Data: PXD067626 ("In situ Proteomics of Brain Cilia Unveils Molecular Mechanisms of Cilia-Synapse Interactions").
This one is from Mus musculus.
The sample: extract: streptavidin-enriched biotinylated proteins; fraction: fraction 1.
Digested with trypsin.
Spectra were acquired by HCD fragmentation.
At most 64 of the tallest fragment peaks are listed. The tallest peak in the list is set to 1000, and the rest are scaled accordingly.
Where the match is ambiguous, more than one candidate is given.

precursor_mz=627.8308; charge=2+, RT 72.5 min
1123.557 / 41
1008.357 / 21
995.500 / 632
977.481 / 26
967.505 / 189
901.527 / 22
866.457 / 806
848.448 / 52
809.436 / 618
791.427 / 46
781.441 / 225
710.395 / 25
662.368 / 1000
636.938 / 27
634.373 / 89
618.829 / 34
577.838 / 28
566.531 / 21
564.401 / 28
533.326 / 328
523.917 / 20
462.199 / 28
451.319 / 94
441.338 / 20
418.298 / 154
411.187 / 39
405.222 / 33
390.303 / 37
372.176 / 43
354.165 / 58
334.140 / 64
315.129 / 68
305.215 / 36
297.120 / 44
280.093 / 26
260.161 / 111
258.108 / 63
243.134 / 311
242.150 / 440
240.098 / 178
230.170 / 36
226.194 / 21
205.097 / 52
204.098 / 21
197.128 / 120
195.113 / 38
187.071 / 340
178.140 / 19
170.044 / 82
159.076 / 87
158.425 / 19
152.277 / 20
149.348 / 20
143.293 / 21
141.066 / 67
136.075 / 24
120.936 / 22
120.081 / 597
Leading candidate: (+304.21)-LDEFGEQL, 99%
Molecular formula: C50[13C]7H88N10[15N]2O19
Calculated mass: 1253.6464 Da
Cleavages seen: 7 of 7
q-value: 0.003
Peak annotations: 662.368: b3, 866.457: b5, 995.500: b6, 809.436: b4, 120.081: imm. F, 242.150: y2-H2O, 187.071: internal-GE, 533.326: b2, 243.134: y2-NH3, 781.441: a4, 967.505: a6, 240.098: internal-EQ-H2O, 418.298: b1, 260.161: y2, 634.373: a3, 159.076: internal-GE-CO, 315.129: internal-GEQ, 334.140: internal-EFG, 258.108: internal-EQ, 848.448: b5-H2O, 205.097: internal-FG, 791.427: b4-H2O, 297.120: internal-GEQ-H2O, 372.176: y3-NH3, 1123.557: b7, 390.303: a1, 305.215: whole tag, 618.829: precursor-H2O²⁺, 462.199: internal-FGEQ, 977.481: b6-H2O